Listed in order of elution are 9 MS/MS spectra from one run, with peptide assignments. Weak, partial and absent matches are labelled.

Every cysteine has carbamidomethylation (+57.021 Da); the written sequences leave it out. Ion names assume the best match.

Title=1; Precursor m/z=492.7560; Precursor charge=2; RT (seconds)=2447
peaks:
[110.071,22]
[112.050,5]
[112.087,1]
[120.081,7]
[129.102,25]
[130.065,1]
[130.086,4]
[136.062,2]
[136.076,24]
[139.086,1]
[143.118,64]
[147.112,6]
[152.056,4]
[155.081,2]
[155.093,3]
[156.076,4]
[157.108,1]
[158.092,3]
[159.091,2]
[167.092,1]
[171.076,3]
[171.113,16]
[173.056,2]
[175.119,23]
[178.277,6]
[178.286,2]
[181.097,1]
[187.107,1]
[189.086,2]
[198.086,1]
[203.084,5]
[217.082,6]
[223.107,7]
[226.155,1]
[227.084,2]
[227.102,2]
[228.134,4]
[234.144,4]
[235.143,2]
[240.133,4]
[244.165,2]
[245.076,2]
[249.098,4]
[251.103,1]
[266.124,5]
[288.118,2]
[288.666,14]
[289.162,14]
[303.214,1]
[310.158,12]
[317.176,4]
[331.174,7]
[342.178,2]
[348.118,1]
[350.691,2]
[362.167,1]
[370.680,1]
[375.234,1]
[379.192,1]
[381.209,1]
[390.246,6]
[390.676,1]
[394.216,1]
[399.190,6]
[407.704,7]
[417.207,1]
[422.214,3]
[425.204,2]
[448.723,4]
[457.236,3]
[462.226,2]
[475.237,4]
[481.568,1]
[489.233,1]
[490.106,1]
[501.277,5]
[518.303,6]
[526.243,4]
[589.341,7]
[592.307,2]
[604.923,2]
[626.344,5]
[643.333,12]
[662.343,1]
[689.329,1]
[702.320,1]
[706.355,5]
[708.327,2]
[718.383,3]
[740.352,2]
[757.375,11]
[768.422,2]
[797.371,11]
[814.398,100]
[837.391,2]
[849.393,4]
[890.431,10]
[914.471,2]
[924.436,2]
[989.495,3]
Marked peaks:
imm. R-NH3 112.09
a2 143.12
y1-H2O 157.11
y1-NH3 158.09
b2 171.11
y1 175.12
b3 228.13
y2 289.16
b4 342.18
y4-NH3 2+ 370.68
y4 2+ 379.19
y5-NH3 2+ 399.19
y5 2+ 407.70
y6-NH3 2+ 448.72
y6 2+ 457.24
internal GNK(+226.08) 526.24
y3 643.33
y4-NH3 740.35
y4 757.38
y5-NH3 797.37
y5 814.40
Candidate sequences:
* AVGNK(+226.08)NR (90%)
Modified residues: biotinylation on K5; Molecular formula: C40H69N15O12S; Calculated monoisotopic mass: 983.4971 Da; Bonds covered: 6 of 6; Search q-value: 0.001; Measured neutral mass: 983.497 Da

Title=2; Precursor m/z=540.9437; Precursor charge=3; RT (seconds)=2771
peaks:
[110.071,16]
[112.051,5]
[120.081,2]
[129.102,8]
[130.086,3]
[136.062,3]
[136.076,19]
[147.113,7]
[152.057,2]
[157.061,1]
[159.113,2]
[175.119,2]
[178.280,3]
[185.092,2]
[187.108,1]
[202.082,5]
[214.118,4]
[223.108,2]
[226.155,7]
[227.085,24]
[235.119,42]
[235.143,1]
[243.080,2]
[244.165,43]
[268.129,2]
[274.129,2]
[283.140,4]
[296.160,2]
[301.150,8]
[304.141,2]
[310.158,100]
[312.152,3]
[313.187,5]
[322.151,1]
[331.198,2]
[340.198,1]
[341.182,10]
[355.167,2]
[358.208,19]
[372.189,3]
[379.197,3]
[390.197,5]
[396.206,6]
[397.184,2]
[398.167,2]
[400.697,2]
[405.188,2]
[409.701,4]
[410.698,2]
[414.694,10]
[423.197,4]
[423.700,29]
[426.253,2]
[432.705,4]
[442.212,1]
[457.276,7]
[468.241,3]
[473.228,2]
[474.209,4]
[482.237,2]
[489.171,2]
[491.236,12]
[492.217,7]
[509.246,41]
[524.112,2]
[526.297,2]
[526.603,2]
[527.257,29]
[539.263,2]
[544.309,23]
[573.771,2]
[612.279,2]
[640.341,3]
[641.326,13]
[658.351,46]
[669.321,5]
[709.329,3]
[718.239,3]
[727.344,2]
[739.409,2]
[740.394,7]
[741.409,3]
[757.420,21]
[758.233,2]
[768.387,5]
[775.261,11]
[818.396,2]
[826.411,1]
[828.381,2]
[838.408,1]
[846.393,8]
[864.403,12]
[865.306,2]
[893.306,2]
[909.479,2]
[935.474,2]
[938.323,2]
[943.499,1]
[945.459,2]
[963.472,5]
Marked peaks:
imm. H 110.07
y1-H2O 129.10
y1-NH3 130.09
y1 147.11
internal SV-CO 159.11
internal PS 185.09
internal SV 187.11
internal NS 202.08
internal VN 214.12
y2-H2O 226.16
b2 235.12
y2 244.17
internal VNS-H2O 283.14
internal VNS 301.15
b3-H2O 304.14
b3 322.15
y3-H2O 340.20
y3-NH3 341.18
y3 358.21
b4-H2O 405.19
b4 423.20
b6-H2O 2+ 423.70
b6 2+ 432.71
internal SK(+226.08) 442.21
y4 457.28
b7 2+ 482.24
b5-H2O 492.22
y5-H2O 526.30
b8 2+ 539.26
y5 544.31
b9-H2O 2+ 573.77
y6-H2O 640.34
y6-NH3 641.33
y6 658.35
internal PSTSK(+226.08) 727.34
y7-H2O 739.41
y7-NH3 740.39
y7 757.42
internal PSTSK(+226.08)V 826.41
b6-H2O 846.39
b6 864.40
a7 935.47
b7-H2O 945.46
b7 963.47
Candidate sequences:
* HPSTSK(+226.08)VNSVNPK (90%)
Modified residues: biotinylation on K6; Molecular formula: C69H113N21O22S; Calculated monoisotopic mass: 1619.8090 Da; Bonds covered: 10 of 12; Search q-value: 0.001; Measured neutral mass: 1619.809 Da

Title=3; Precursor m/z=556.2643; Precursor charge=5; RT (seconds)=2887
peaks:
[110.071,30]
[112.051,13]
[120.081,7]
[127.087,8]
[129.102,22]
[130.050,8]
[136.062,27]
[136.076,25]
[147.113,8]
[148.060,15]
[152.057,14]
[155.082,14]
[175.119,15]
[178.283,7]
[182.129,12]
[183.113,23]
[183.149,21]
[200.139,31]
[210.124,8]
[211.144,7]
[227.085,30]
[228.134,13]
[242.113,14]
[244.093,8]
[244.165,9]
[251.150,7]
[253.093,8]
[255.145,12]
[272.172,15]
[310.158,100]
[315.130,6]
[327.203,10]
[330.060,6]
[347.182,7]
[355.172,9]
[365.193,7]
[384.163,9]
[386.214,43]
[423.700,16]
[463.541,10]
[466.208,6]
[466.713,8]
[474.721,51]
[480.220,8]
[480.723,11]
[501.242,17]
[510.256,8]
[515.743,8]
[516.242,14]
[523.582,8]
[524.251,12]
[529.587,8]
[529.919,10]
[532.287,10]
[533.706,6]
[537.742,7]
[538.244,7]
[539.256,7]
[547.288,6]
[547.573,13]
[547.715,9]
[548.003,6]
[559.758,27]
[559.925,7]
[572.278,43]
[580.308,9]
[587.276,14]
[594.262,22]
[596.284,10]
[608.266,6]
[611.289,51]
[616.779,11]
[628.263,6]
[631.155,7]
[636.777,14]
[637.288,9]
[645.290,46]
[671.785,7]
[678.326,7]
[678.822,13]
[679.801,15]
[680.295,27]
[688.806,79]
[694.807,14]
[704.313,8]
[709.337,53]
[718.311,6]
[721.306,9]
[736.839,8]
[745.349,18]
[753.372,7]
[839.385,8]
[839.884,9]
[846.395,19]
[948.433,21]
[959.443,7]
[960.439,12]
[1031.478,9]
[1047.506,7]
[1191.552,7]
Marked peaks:
imm. H 110.07
internal GP-CO 127.09
internal GP 155.08
y1 175.12
internal PL-CO 183.15
a2 200.14
b2-H2O 210.12
internal PL 211.14
b2 228.13
internal SGP 242.11
internal IH 251.15
internal HD 253.09
y2-NH3 255.15
y2 272.17
b3-H2O 347.18
y6 2+ 355.17
b3 365.19
y3 386.21
y7 2+ 423.70
b6-NH3 2+ 466.21
b6 2+ 474.72
b4 480.22
y8 2+ 480.72
y4 501.24
b7-NH3 2+ 515.74
y9 2+ 516.24
b7 2+ 524.25
y15 3+ 529.59
y15 3+ iso1 529.92
y10 2+ 559.76
y5 572.28
b9-H2O 2+ 587.28
b5 594.26
b9 2+ 596.28
y11-NH3 2+ 608.27
y11 2+ 616.78
y12-NH3 2+ 636.78
y12 2+ 645.29
y13-H2O 2+ 679.80
y13-NH3 2+ 680.30
y13 2+ 688.81
y6 709.34
internal HDNK(+226.08) 721.31
y14-NH3 2+ 736.84
y14 2+ 745.35
y7 846.40
b6 948.43
y8 960.44
y9 1031.48
b7 1047.51
b9 1191.55
Candidate sequences:
* NIHDNK(+226.08)VSGPLSGNSANHHADNPR (90%)
Modified residues: biotinylation on K6; Molecular formula: C114H177N41O39S; Calculated monoisotopic mass: 2776.2848 Da; Bonds covered: 21 of 23; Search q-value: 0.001; Measured neutral mass: 2776.285 Da

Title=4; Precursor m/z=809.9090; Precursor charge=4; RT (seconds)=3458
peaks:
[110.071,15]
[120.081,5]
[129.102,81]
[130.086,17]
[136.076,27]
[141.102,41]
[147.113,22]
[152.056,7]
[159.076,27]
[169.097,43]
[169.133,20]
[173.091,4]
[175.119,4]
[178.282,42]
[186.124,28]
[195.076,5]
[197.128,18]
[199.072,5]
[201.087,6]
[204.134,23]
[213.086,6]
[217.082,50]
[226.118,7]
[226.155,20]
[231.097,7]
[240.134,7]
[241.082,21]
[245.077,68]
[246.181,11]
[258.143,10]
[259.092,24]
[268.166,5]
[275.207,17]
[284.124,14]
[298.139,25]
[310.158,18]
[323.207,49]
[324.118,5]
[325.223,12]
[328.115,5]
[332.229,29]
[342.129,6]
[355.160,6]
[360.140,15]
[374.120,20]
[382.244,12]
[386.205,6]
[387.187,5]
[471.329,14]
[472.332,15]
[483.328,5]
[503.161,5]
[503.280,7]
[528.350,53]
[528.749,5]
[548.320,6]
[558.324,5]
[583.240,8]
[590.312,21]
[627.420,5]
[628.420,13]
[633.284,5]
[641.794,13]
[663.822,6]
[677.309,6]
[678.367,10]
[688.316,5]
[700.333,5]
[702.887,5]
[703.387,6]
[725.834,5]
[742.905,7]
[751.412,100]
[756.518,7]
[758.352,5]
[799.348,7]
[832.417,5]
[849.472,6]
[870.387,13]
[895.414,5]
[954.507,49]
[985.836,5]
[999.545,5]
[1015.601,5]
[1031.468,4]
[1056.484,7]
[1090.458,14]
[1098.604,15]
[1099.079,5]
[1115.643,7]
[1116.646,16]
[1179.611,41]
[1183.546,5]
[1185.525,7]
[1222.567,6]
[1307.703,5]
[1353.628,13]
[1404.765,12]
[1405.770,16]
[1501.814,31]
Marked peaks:
imm. H 110.07
y1-H2O 129.10
y1-NH3 130.09
imm. Y 136.08
y1 147.11
a2 159.08
internal APA 240.13
y2-H2O 258.14
internal APV 268.17
b3 284.12
internal PAE 298.14
internal PPK 323.21
b4 355.16
y3-H2O 386.21
y3-NH3 387.19
y4 503.28
internal PPKPQ 548.32
y8 2+ 590.31
y10 2+ 702.89
y10 2+ iso1 703.39
y11-NH3 2+ 742.91
y11 2+ 751.41
y13 2+ 849.47
y6 954.51
y8 1179.61
y9 1307.70
y10 1404.77
y10 iso1 1405.77
y11 1501.81
Candidate sequences:
* DAPAESVAYHAQNNAPVPPKPQPK(+226.08)VQEK (40%)
* another sequence or form (60%)
Measured neutral mass: 3235.607 Da

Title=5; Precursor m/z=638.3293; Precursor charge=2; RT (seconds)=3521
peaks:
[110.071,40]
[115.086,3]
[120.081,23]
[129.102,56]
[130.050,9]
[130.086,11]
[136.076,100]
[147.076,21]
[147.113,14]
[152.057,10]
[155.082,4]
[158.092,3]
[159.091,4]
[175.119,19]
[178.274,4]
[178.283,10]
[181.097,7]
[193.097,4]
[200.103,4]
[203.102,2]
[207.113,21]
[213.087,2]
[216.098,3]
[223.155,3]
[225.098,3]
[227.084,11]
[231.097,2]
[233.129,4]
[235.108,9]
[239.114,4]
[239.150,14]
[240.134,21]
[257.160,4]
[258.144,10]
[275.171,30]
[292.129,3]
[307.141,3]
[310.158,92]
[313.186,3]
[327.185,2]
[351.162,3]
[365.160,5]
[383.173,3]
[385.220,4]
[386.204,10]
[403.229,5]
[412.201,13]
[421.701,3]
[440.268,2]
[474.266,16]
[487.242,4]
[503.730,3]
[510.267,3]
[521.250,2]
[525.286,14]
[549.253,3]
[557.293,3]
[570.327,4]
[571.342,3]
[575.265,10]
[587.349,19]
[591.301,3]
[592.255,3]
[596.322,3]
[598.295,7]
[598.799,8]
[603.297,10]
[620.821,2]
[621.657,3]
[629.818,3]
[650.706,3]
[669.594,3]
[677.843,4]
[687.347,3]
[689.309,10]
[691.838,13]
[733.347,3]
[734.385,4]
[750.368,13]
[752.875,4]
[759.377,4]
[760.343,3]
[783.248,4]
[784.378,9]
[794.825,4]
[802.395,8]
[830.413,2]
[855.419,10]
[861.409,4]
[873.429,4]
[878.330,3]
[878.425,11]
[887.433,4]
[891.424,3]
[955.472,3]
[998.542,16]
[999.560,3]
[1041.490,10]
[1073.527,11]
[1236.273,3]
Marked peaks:
y1-NH3 130.05
imm. Y 136.08
y1 147.08
y2-H2O 257.16
y2-NH3 258.14
y2 275.17
internal LAQ 313.19
y3-H2O 385.22
y3-NH3 386.20
y3 403.23
y4 474.27
internal GK(+226.08)L 525.29
y5-NH3 570.33
internal YGK(+226.08) 575.27
y5 587.35
internal GK(+226.08)LA 596.32
prec-NH3 2+ 629.82
b5 689.31
b6-H2O 784.38
b6 802.40
b7-H2O 855.42
b7 873.43
y7 998.54
Candidate sequences:
* GGYGK(+226.08)LAQKQ (90%)
Modified residues: biotinylation on K5; Molecular formula: C56H90N16O16S; Calculated monoisotopic mass: 1274.6441 Da; Bonds covered: 6 of 9; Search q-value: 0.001; Measured neutral mass: 1274.644 Da

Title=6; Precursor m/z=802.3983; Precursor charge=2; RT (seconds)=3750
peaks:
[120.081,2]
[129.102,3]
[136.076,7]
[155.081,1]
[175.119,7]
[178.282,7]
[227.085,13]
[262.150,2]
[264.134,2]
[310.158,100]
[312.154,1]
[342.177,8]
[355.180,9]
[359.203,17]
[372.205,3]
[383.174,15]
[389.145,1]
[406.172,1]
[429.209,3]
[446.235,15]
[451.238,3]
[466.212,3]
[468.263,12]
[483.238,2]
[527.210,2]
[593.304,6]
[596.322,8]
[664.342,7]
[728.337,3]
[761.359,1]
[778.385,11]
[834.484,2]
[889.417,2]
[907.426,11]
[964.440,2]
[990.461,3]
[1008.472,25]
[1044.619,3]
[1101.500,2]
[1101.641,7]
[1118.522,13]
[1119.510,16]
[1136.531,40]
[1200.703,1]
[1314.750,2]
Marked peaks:
imm. F 120.08
y1 175.12
y2 262.15
y3-NH3 342.18
y3 359.20
y4-NH3 429.21
y4 446.24
b2-NH3 451.24
b2 468.26
internal K(+226.08)Q 483.24
y5 593.30
b3 596.32
y6 664.34
y7-NH3 761.36
y7 778.39
y8-H2O 889.42
y8 907.43
y9-H2O 990.46
y9 1008.47
y10-H2O 1118.52
y10-NH3 1119.51
y10 1136.53
Candidate sequences:
* LK(+226.08)QTENAFSPSR (90%)
Modified residues: biotinylation on K2; Molecular formula: C69H110N20O22S; Calculated monoisotopic mass: 1602.7824 Da; Bonds covered: 10 of 11; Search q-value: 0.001; Measured neutral mass: 1602.782 Da

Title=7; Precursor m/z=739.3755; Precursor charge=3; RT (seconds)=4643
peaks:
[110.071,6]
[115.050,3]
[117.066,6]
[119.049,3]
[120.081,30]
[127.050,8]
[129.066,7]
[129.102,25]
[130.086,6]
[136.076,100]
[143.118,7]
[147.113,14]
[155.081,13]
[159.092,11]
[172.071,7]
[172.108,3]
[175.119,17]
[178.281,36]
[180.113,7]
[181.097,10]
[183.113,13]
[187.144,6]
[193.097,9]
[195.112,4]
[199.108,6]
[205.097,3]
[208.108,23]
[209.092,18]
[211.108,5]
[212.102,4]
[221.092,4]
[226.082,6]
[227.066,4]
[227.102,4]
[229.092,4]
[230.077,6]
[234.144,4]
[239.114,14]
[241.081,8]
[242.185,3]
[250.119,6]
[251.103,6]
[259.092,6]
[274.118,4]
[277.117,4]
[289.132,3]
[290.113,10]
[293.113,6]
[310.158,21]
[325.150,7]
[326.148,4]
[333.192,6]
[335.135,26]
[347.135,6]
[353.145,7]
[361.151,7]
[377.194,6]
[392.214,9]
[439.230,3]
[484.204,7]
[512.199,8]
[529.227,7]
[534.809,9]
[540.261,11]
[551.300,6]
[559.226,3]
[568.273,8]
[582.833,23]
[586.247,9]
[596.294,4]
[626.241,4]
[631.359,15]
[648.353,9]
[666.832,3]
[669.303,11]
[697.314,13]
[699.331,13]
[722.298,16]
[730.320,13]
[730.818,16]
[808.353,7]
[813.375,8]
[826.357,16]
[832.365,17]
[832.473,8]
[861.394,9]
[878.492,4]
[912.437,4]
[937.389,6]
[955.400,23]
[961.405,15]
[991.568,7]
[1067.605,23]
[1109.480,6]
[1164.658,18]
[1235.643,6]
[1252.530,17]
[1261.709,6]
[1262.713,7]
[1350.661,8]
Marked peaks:
imm. H 110.07
y1-H2O 129.10
y1-NH3 130.09
y1 147.11
imm. W 159.09
b2 239.11
b3 326.15
y2 333.19
b4 439.23
internal PVK(+226.08) 551.30
b5 568.27
y8 2+ 582.83
y9 2+ 631.36
internal PPVK(+226.08) 648.35
b6 697.31
b7-H2O 808.35
b7 826.36
internal PPVK(+226.08)IA 832.47
b8-H2O 937.39
b8 955.40
y7 1067.61
y8 1164.66
y9 1261.71
y9 iso1 1262.71
Candidate sequences:
* HTSLEEEEPPPVK(+226.08)IAWK (85%)
* another sequence or form (15%)
Modified residues: biotinylation on K13; Molecular formula: C101H154N24O30S; Calculated monoisotopic mass: 2215.0983 Da; Bonds covered: 11 of 16; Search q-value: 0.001; Measured neutral mass: 2215.105 Da

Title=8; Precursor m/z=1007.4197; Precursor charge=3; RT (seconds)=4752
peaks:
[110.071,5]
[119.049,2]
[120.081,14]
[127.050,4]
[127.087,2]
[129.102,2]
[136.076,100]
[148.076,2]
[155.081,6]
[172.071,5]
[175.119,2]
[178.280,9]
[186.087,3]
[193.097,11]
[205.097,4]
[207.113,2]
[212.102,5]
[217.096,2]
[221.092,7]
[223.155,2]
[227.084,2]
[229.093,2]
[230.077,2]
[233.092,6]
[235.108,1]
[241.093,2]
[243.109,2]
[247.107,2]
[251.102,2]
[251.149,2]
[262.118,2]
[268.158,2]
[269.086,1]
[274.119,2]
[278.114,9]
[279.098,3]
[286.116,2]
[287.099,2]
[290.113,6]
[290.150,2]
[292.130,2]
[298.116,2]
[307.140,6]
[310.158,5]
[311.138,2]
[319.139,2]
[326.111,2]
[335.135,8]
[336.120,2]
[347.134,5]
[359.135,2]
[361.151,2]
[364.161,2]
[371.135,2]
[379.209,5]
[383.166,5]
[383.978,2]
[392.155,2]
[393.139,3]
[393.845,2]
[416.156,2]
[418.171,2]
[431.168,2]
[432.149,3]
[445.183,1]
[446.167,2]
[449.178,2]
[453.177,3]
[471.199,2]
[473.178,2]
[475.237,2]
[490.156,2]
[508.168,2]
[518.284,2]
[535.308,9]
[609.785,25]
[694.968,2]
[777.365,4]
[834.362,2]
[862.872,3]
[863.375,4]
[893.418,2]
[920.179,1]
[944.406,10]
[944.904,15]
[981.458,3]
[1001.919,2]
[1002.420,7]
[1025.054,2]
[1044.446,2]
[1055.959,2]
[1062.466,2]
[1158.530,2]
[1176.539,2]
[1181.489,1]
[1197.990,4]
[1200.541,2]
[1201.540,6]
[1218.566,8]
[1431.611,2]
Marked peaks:
imm. F 120.08
imm. Y 136.08
internal GGG 172.07
y1 175.12
internal YG-CO 193.10
internal GF 205.10
internal AY-CO 207.11
internal YG 221.09
internal ND 230.08
internal AY 235.11
internal YD-CO 251.10
internal GFG 262.12
y4 2+ 268.16
b3-H2O 274.12
internal YN 278.11
internal YD 279.10
internal NDG 287.10
b3 292.13
internal GYN 335.14
internal GYD 336.12
y3 379.21
internal GGYN 392.16
internal YND 393.14
b6-H2O 445.18
y4-NH3 518.28
y4 535.31
y11 2+ 609.79
y7-NH3 777.37
y15 2+ 834.36
y16 2+ 862.87
y16 2+ iso1 863.38
y17 2+ 944.41
y17 2+ iso1 944.90
y9-NH3 981.46
y18 2+ 1001.92
y22 2+ 1197.99
y11-NH3 1201.54
y11 1218.57
Candidate sequences:
* GAYGGGYGGYDDYGGYNDGYGFGSDRFGR (90%)
Modified residues: none; Molecular formula: C134H170N36O46; Calculated monoisotopic mass: 3019.2070 Da; Bonds covered: 10 of 28; Measured neutral mass: 3019.237 Da

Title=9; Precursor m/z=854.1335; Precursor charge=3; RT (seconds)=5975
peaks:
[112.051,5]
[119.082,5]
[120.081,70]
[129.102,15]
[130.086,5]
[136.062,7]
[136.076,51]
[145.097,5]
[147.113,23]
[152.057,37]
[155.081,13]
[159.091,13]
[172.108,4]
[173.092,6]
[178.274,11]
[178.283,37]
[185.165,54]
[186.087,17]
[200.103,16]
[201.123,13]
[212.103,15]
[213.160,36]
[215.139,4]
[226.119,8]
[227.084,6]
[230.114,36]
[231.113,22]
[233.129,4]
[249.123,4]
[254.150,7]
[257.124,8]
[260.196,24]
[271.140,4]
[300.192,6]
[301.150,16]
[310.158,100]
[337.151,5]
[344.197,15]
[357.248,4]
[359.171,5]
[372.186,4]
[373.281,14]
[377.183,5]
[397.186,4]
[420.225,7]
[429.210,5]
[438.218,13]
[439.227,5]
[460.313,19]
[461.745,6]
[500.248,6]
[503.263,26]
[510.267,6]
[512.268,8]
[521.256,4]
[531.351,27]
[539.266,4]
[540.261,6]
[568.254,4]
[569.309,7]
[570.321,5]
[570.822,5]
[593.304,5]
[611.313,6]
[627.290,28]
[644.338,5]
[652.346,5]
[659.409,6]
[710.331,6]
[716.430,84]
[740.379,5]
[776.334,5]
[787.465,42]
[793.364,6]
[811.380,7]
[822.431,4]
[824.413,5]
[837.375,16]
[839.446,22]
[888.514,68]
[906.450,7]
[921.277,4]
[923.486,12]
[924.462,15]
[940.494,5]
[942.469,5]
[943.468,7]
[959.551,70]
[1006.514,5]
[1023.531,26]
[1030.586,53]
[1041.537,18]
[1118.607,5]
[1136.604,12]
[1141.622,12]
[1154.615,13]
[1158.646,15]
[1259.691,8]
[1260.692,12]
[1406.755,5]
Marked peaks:
imm. F 120.08
y1-H2O 129.10
y1-NH3 130.09
internal AT-CO 145.10
y1 147.11
internal AT-H2O 155.08
internal QA-CO 172.11
internal AT 173.09
a2 185.17
internal GQ 186.09
internal QA 200.10
internal IS 201.12
internal TQ-H2O 212.10
b2 213.16
internal TL 215.14
internal TQ 230.11
internal FT-H2O 231.11
internal FT 249.12
internal AGQ 257.12
y2 260.20
internal QAA 271.14
b3 300.19
internal TQA 301.15
internal FTQ-H2O 359.17
internal TQAA 372.19
y3 373.28
internal FTQ 377.18
b6 2+ 420.23
y4 460.31
b7-H2O 2+ 461.75
b8-H2O 2+ 512.27
y5 531.35
internal GQK(+226.08) 540.26
b9-NH3 2+ 569.31
y12-H2O 2+ 570.82
internal SGQK(+226.08) 627.29
y6 659.41
y7 716.43
y8 787.47
b6 839.45
y9 888.51
b7 940.49
y10 959.55
b18-H2O 2+ 1006.51
b8-H2O 1023.53
y11 1030.59
b8 1041.54
b9-H2O 1136.60
y12-NH3 1141.62
b9 1154.62
y12 1158.65
y13 1259.69
y14 1406.76
Candidate sequences:
* VISGQK(+226.08)TTLFTQAATAGQASLLK (90%)
Modified residues: biotinylation on K6; Molecular formula: C113H190N30O35S; Calculated monoisotopic mass: 2559.3731 Da; Bonds covered: 19 of 22; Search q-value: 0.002; Measured neutral mass: 2559.379 Da

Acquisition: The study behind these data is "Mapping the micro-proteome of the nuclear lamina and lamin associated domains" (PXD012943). The origin of the sample is Mus musculus. Digestion enzyme: trypsin. Which instrument and fragmentation? LTQ Orbitrap and HCD.